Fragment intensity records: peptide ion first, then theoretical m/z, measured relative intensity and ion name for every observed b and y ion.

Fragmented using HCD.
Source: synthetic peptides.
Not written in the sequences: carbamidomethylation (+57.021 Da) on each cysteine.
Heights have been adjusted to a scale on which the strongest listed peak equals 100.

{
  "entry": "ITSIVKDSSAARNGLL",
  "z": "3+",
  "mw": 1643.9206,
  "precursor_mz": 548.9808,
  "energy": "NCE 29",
  "peaks": [[715.902, 100, "y14²⁺"], [766.426, 67, "y15²⁺"], [132.102, 46, "y1"], [215.139, 34, "b2"], [757.420, 29, "b15²⁺"], [700.878, 22, "b14²⁺"], [615.844, 20, "y12²⁺"], [1003.517, 20, "y10"], [566.309, 19, "y11²⁺"], [714.426, 12, "y7"], [643.389, 12, "y6"], [888.490, 11, "y9"], [672.386, 9, "y13²⁺"], [801.458, 8, "y8"], [1131.612, 7, "y11"], [302.171, 7, "b3"], [401.233, 5, "y8²⁺"], [844.477, 5, "b8"], [1230.680, 4, "y12"], [537.295, 4, "b11²⁺"], [245.186, 4, "y2"], [572.352, 3, "y5"]]
}

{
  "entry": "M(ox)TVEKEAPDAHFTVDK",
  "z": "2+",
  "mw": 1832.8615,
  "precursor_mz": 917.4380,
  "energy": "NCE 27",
  "peaks": [[1029.500, 100, "y9"], [844.385, 71, "b15²⁺"], [1100.537, 57, "y10"], [817.420, 55, "y7"], [1229.580, 49, "y11"], [805.376, 47, "b7"], [249.090, 42, "b2"], [462.256, 41, "y4"], [734.339, 37, "b6"], [477.201, 37, "b4"], [609.324, 34, "y5"], [348.159, 29, "b3"], [737.338, 28, "b13²⁺"], [1357.675, 28, "y12"], [1486.717, 23, "y13"], [1017.456, 23, "b9"], [746.383, 20, "y6"], [613.280, 18, "b11²⁺"], [361.208, 16, "y3"], [679.341, 16, "y12²⁺"], [686.814, 14, "b12²⁺"], [262.140, 14, "y2"], [1225.552, 13, "b11"], [786.872, 12, "b14²⁺"], [793.396, 11, "y14²⁺"], [605.296, 11, "b5"], [1088.493, 10, "b10"], [1372.620, 9, "b12"], [743.862, 9, "y13²⁺"], [843.920, 7, "y15²⁺"], [1585.786, 7, "y14"], [1473.668, 6, "b13"], [932.447, 5, "y8"], [147.113, 5, "y1"]]
}

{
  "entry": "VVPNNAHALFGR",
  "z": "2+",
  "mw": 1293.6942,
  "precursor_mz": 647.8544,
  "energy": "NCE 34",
  "peaks": [[548.786, 100, "y10²⁺"], [1096.565, 28, "y10"], [700.389, 23, "y6"], [563.330, 22, "y5"], [500.260, 17, "y9²⁺"], [885.469, 11, "y8"], [492.293, 9, "y4"], [771.426, 9, "y7"], [999.512, 8, "y9"], [379.209, 7, "y3"], [199.144, 6, "b2"], [443.238, 6, "y8²⁺"], [350.698, 5, "y6²⁺"], [232.140, 5, "y2"], [598.320, 4, "y11²⁺"], [175.119, 3, "y1"], [386.217, 2, "y7²⁺"], [296.197, 1, "b3"]]
}

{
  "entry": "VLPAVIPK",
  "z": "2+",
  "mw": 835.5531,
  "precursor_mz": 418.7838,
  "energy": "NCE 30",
  "peaks": [[312.708, 100, "y6²⁺"], [624.408, 56, "y6"], [244.166, 36, "y2"], [381.250, 29, "b4"], [213.160, 22, "b2"], [527.355, 13, "y5"], [456.318, 8, "y4"], [357.250, 7, "y3"], [147.113, 5, "y1"], [369.250, 1, "y7²⁺"], [737.492, 1, "y7"]]
}